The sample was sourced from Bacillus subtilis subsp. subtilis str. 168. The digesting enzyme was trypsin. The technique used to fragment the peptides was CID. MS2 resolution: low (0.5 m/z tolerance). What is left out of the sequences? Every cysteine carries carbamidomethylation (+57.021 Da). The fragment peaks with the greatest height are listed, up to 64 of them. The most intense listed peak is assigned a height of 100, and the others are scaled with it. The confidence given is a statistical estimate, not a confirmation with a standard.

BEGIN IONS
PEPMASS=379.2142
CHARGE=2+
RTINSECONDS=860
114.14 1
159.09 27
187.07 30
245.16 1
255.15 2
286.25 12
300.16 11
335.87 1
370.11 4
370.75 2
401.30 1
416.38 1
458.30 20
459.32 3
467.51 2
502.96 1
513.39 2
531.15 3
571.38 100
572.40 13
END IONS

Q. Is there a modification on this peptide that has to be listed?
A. No, there is none to report.

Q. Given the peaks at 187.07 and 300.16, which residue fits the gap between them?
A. A difference of 113.09 is observed; it matches leucine or isoleucine (L/I), residue mass 113.08.

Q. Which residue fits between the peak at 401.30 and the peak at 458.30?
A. The gap equals 57.00 and corresponds to glycine (G), which has a residue mass of 57.02.

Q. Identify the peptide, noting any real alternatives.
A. SVIGRPE
Reliability: 0.99

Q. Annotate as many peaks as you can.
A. {"245.16": "y2", "401.30": "y3", "458.30": "y4", "571.38": "y5", "286.25": "y5++", "187.07": "b2", "300.16": "b3", "513.39": "b5", "159.09": "a2", "370.11": "prec-H2O++", "459.32": "y4 isotope", "572.40": "y5 isotope"}

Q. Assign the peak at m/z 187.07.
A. That's b2 at m/z 187.07, in other words the first 2 residues (SV), charge 1+.

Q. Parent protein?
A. Large ribosomal subunit protein uL30 (rpmD, P19947), residues 11 to 17.

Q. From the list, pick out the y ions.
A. y2, y3, y4 and y5.

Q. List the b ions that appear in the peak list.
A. b2, b3 and b5.